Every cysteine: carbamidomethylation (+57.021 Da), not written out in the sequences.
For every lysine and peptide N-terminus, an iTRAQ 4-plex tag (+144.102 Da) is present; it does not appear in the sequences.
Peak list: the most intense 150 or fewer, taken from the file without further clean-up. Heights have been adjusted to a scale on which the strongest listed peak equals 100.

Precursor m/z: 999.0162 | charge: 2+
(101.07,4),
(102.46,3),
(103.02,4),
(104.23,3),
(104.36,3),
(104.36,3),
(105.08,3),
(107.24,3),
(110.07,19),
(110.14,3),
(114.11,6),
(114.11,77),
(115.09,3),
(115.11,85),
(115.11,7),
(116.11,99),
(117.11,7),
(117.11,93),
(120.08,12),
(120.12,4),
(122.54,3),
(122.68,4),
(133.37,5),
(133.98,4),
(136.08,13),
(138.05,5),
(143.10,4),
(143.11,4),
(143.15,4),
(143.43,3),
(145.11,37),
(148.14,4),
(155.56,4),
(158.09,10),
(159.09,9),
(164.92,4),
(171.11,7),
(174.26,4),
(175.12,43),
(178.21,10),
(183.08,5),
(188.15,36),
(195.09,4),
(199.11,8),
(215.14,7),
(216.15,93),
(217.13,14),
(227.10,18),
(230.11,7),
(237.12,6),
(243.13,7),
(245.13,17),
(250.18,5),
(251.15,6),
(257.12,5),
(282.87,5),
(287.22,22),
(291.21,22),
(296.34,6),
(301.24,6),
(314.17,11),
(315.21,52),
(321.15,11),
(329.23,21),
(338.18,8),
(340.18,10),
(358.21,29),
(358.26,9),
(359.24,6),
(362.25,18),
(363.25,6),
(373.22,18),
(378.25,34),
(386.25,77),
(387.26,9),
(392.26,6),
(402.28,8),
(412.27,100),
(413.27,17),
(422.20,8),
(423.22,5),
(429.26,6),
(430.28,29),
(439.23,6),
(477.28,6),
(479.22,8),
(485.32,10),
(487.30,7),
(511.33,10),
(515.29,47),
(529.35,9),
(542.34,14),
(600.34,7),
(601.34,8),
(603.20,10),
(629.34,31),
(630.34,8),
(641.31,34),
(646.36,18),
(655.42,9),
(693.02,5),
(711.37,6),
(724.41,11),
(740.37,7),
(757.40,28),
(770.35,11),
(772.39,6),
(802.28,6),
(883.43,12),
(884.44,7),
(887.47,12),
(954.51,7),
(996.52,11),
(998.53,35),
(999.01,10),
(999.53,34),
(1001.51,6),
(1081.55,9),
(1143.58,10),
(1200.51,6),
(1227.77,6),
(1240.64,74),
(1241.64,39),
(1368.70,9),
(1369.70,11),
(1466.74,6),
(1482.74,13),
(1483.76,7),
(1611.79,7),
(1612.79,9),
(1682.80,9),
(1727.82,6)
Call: AVAENQPFLIEAMTYR (0.99)
Elemental formula: C87[13C]3H141N22[15N]O26S | Calculated mass: 1996.0210 Da | Mass error: -1.6 ppm | Explained intensity: 63% | Cleavages seen: 14 of 15 | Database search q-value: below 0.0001 | Source protein: 2-oxoisovalerate dehydrogenase subunit alpha, mitochondrial (Bckdha, P50136) | Residues: 314-329 | Measured neutral mass: 1996.018 Da | Stretches of unproven order: A12-M13
Fragment ions:
- 101.07: Imm-Q
- 114.11: tag reporter
- 114.11: tag reporter
- 115.11: tag reporter
- 115.11: tag reporter
- 116.11: tag reporter
- 117.11: tag reporter
- 117.11: tag reporter
- 120.08: Imm-F
- 136.08: Imm-Y
- 145.11: cleaved tag
- 158.09: y1-NH3
- 171.11: int. VA
- 175.12: y1
- 188.15: a1
- 215.14: int. IE-CO
- 216.15: b1
- 217.13: int. PF-CO
- 243.13: int. IE
- 245.13: int. PF
- 287.22: a2
- 314.17: int. IEA
- 315.21: b2
- 321.15: y2-NH3
- 338.18: y2
- 358.21: int. PFL
- 358.26: a3
- 386.25: b3
- 387.26: b3 13C
- 422.20: y3-NH3
- 439.23: y3
- 487.30: a4
- 515.29: b4
- 600.34: int. PFLIE
- 601.34: a5
- 629.34: b5
- 630.34: b5 13C
- 641.31: y5
- 740.37: b6-NH3
- 757.40: b6
- 770.35: y6
- 883.43: y7
- 884.44: y7 13C
- 996.52: y8
- 1001.51: b8
- 1143.58: y9
- 1240.64: y10
- 1241.64: y10 13C
- 1368.70: y11
- 1369.70: y11 13C
- 1482.74: y12
- 1611.79: y13
- 1612.79: y13 13C
- 1682.80: y14

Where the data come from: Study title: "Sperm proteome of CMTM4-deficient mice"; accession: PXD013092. The biological source of the sample is Mus musculus. The sample: material: sperm; itraq mix: Cmtm4 knockout and wild type. The protease here was trypsin. The experiment used Q Exactive as its mass spectrometer.